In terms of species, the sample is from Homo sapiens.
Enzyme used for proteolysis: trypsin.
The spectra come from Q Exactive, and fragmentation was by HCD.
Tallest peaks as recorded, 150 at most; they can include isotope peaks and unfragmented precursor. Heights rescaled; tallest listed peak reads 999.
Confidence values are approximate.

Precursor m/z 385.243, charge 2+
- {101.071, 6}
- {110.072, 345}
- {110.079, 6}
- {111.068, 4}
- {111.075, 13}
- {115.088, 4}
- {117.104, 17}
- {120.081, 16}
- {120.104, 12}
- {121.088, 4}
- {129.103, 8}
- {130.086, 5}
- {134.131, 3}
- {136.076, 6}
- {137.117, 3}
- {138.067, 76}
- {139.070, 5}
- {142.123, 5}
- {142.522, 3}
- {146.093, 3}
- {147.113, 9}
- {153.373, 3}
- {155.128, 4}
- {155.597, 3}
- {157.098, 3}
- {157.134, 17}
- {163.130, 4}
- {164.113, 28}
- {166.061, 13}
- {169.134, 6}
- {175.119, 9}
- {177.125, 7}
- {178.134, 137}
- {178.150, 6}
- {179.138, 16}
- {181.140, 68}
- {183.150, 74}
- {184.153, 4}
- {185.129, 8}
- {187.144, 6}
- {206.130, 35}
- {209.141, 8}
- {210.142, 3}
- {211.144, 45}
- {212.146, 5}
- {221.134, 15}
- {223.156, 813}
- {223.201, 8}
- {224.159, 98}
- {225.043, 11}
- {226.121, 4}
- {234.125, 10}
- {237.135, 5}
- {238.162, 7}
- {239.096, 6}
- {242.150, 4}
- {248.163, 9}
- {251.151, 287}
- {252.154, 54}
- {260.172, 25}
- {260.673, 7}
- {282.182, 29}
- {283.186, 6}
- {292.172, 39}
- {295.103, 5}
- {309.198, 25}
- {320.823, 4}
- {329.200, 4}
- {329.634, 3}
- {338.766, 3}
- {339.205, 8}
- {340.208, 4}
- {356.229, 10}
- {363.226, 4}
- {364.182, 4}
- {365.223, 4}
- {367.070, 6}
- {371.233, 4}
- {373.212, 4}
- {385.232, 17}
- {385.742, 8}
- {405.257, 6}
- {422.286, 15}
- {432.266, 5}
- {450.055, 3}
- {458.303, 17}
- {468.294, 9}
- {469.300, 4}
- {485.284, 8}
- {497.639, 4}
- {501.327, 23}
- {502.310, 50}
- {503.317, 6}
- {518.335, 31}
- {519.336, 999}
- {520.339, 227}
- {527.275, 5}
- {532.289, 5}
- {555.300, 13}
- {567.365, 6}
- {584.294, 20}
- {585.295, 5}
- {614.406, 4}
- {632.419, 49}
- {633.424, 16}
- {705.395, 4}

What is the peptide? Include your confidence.
  HIPIAGR[Label:13C(6)] [very likely]

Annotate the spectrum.
181.140 y1, 238.162 y2, 309.198 y3, 422.286 y4, 519.336 y5, 260.172 y5++, 632.419 y6, 251.151 b2, 163.130 y1-H2O, 164.113 y1-NH3, 221.134 y2-NH3, 292.172 y3-NH3, 405.257 y4-NH3, 502.310 y5-NH3, 223.156 a2, 157.134 int. IA-CO, 183.150 int. IP-CO, 185.129 int. IA, 211.144 int. IP, 242.150 int. IAG, 282.182 int. PIA, 339.205 int. PIAG, 110.072 imm. H, 111.075 imm. H M+1, 184.153 int. IP-CO M+1, 212.146 int. IP M+1, 224.159 a2 M+1, 252.154 b2 M+1, 260.673 y5++ M+1, 283.186 int. PIA M+1, 340.208 int. PIAG M+1, 503.317 y5-NH3 M+1, 520.339 y5 M+1, 633.424 y6 M+1

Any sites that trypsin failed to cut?
There are none.

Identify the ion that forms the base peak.
m/z 519.336 = y5; the last 5 residues (PIAGR), charge 1+.